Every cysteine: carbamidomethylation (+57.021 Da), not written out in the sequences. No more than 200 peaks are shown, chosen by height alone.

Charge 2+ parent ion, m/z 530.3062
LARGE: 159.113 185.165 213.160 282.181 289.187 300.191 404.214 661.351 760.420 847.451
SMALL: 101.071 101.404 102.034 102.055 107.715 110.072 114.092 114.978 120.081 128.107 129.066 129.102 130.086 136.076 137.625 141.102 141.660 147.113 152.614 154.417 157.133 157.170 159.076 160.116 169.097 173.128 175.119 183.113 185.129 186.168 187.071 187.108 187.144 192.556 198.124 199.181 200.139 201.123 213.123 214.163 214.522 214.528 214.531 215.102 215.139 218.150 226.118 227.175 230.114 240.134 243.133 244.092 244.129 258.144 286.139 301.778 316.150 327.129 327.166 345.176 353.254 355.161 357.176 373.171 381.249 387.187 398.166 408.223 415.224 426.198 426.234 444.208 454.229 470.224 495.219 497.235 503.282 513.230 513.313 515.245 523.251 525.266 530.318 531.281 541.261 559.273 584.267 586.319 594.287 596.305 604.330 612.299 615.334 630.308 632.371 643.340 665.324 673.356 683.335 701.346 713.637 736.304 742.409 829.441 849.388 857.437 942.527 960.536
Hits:
1. VLSVGTVDAAK	almost certain
Mods: none; Formula: C46H82N12O16; Cleavages seen: 10 of 10; Order not fixed by the main ion series: none
Peaks accounted for: y1 (147.113); y2 (218.150); y3 (289.187); y4 (404.214); y5 (503.282); y6 (604.330); y7 (661.351); y8 (760.420); y9 (847.451); y10 (960.536); b2 (213.160); b3 (300.191); y1-H2O (129.102); y1-NH3 (130.086); y2-H2O (200.139); y2-NH3 (201.123); y4-NH3 (387.187); y6-H2O (586.319); y7-H2O (643.340); y8-H2O (742.409); y9-H2O (829.441); y9-H2O++ (415.224); y10-H2O (942.527); b3-H2O (282.181); b4-H2O (381.249); a2 (185.165); int(GT) (159.076); int(SV-CO) (159.113); int(SV-H2O) (169.097); int(DA) (187.071); int(SV) (187.108); int(VD) (215.102); int(SVG-H2O) (226.118); int(VGT-H2O) (240.134); int(SVG) (244.129); int(VGT) (258.144); int(VDA) (286.139); int(TVD) (316.150); int(SVGT) (345.176); int(VDAA) (357.176); int(GTVD) (373.171); int(SV-CO) isotope (160.116); a2 isotope (186.168); b2 isotope (214.163)

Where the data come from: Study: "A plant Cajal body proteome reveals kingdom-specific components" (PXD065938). The sample analysed here came from Nicotiana benthamiana. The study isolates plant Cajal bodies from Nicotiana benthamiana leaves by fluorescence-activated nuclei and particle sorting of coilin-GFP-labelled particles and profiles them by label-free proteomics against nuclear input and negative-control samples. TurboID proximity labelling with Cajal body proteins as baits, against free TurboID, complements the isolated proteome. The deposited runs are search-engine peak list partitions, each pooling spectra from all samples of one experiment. Recorded for this sample: material: leaf; extract: streptavidin-enriched biotinylated proteins; treatment: biotin labelling; method: Q Exactive HF, top7; pooled peak list. The protease used was trypsin. Peaks come from MaxQuant's processed lists, in which most multiply charged fragments are given as 1+.